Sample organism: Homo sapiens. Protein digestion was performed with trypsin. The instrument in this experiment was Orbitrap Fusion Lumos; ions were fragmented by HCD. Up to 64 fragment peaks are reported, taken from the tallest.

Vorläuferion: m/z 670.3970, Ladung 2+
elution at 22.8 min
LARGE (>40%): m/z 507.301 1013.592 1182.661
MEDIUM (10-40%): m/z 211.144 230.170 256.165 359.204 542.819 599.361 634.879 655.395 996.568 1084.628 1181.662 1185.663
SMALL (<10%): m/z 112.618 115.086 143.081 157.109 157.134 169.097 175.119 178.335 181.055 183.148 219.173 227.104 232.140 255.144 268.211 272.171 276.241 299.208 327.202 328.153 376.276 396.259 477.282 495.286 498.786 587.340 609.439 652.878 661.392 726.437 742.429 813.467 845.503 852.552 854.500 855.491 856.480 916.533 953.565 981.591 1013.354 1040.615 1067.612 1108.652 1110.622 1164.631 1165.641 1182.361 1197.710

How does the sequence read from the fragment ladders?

Taking the precursor at m/z 670.3970 with its charge of 2+, we get a neutral mass of 1338.779 Da.

y series | from C-terminus | start H2O + H+ (19.018):
y1 175.119: +156.101 = R
y2 272.171: +97.052 = P
y3 359.204: +87.033 = S
y5 845.503: +486.299 = possibly E + K(+229.16) (order not shown)
y6 916.533: +71.030 = A
y7 1013.592: +97.059 = P
y8 1084.628: +71.036 = A
y9 1197.710: +113.082 = L/I
Intact peptide (MH+) less the final y ion: 142.08 = a mass that would fit A + A

b series, reading in from the N-terminus, initial value a proton (1.007):
b2 143.081: +142.074 = a mass that would fit A + A
b3 256.165: +113.084 = L/I
b4 327.202: +71.037 = A
b6 495.286: +168.084 = possibly A + P (order not shown)
b7 852.552: +357.266 = K(+229.16)
b8 981.591: +129.039 = E
From the end of the b ladder to the whole peptide (MH+, less water): 340.19 = an unresolved gap

Combined: <gap 142.074>LAPAK[TMT6plex]ESPR. These steps give only the mass of each gap. L = Leu or Ile.

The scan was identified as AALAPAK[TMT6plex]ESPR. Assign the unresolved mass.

142.074: AA, 142.074 by calculation
Peptide mass: 1338.782 Da (calculated).

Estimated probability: 99%
What each peak is:
y1 175.119
y2 272.171
y3 359.204
y5 845.503
y6 916.533
y7 1013.592
y7 2+ 507.301
y8 1084.628
y8 2+ 542.819
y9 1197.710
y9 2+ 599.361
y10 2+ 634.879
b2 143.081
b3 256.165
b4 327.202
b6 495.286
b7 852.552
b8 981.591
y1-H2O 157.109
y2-NH3 255.144
y7-NH3 996.568
y7-NH3 2+ 498.786
y8-NH3 1067.612
b6-H2O 477.282
a2 115.086
a4 299.208
precursor-H2O 2+ 661.392
internal-AP 169.097
internal-PAK[TMT6plex]E 655.395
internal-PAK[TMT6plex]ES 742.429
tag ion 230.170